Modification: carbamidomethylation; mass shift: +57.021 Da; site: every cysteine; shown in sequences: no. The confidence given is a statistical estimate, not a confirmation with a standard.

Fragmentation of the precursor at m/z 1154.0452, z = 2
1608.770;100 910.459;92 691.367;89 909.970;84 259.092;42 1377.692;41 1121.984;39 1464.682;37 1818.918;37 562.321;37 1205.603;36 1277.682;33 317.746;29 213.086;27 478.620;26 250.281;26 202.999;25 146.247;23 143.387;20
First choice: ETEEPLGSSTASNEAIETNISK [0.90]
Modified residues: none
Formula: C94H155N25O42
Monoisotopic mass: 2306.0761 Da
Precursor mass error: -0.1 ppm
Bonds covered: 6 of 21
Protein: Uncharacterized protein LOC113496571 (LOC113496571, A0A7E5VU14)
Precursor neutral mass: 2306.076 Da
Residues the ladder does not order: E1-E4, P5-L6, G7-S9, T10-A11, S12-I16, T18-K22
Annotation: 213.086 (b(2)-H2O); 259.092 (EE internal); 562.321 (y(5)); 691.367 (y(6)); 909.970 (y(18) 2+); 1205.603 (y(11)); 1377.692 (y(13)); 1608.770 (y(16)); 1818.918 (y(18))

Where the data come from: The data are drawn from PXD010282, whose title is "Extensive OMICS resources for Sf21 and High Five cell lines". The study's record names Spodoptera frugiperda and Trichoplusia ni. Experimental condition: strain: High Five; material: cells; extract: tryptic peptides, high pH reversed-phase prefractionated; method: MaxQuant Andromeda peak list, HCD FTMS. For digestion, trypsin was used. The peak lists were processed by MaxQuant, which moves fragments of known charge to their 1+ m/z.